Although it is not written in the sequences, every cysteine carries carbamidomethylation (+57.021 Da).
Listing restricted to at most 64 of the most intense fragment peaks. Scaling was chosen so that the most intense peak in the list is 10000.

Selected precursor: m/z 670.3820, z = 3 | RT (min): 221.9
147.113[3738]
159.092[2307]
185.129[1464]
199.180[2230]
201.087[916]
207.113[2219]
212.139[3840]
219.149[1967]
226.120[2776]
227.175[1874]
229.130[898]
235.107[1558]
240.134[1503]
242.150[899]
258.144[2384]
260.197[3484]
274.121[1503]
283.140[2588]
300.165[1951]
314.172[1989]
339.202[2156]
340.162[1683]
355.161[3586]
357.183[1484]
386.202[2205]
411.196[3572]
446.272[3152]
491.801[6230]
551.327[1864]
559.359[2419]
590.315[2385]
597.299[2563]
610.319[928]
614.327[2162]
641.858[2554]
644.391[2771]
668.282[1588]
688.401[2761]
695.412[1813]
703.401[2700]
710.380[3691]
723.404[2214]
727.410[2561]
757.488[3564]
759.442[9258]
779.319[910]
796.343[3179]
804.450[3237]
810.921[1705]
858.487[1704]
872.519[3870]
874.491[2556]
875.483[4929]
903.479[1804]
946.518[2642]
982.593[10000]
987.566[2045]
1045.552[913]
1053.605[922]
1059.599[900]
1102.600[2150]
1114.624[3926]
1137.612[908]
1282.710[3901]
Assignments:
759.442: y6
1114.624: y9
1282.710: y11
872.519: y7
147.113: y1
710.380: b7-NH3
411.196: internal PANQ
260.197: y2
446.272: y3
688.401: y5
283.140: internal PAN
597.299: b6-NH3
727.410: b7
641.858: y11 2+
559.359: y4
258.144: b3
159.092: imm W
386.202: b4
614.327: b6
314.172: internal LAE
240.134: b3-H2O
1137.612: b11
Proposed peptides:
#1 SGIQGK[Carbamyl]IPANQLAELWLK (fair)
#2 [Carbamyl]-SGIQGKIPANQLAELWLK (speculative)
From protein: Myoferlin (MYOF, Q9NZM1); Position in protein: 676-693; Precursor neutral mass: 2008.124 Da

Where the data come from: The sample derives from Homo sapiens. Recorded for this sample: strain: LoVo. The protein sample was treated with trypsin for digestion. The experiment used HCD for fragmentation.